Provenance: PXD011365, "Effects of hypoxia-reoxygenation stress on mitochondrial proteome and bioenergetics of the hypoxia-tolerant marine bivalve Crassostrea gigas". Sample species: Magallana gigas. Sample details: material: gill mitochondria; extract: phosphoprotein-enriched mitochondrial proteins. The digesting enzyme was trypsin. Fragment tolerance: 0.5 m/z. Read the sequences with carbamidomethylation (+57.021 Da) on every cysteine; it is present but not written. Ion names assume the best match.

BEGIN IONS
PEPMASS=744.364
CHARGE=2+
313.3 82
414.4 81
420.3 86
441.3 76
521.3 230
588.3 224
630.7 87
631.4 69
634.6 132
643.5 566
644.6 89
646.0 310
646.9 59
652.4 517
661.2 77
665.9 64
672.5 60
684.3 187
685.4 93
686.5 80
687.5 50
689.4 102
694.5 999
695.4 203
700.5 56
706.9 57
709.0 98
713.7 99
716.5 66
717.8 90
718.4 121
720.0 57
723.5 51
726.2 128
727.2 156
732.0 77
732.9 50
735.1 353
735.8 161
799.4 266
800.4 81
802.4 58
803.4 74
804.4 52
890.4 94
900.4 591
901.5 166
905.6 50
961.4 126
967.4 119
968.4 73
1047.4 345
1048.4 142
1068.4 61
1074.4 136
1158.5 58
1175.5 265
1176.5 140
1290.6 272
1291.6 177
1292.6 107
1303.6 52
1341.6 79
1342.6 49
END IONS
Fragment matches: 900.4 (y7); 643.5 (y10-H2O²⁺); 652.4 (y10²⁺); 735.1 (precursor-H2O²⁺); 1047.4 (y8); 799.4 (y6); 1175.5 (y9); 521.3 (y4); 588.3 (b5); 684.3 (y5); 901.5 (y7 iso1); 1048.4 (y8 iso1); 1176.5 (y9 iso1); 967.4 (b8); 689.4 (b6); 709.0 (y11²⁺); 685.4 (y5 iso1); 420.3 (y3); 313.3 (b3); 800.4 (y6 iso1); 1341.6 (b11); 441.3 (b4); 968.4 (b8 iso1); 1068.4 (b9); 672.5 (b6-NH3); 1158.5 (y9-NH3); 1303.6 (y10); 1342.6 (b11 iso1)
Best hit: AIQQFTDYTCLK 0.99
Modifications: only the fixed ones
Chemical formula: C66H102N16O21S
Theoretical neutral mass: 1486.7126 Da
Explained intensity: 53%
Measured neutral mass: 1486.713 Da
Stretches of unproven order: C10-L11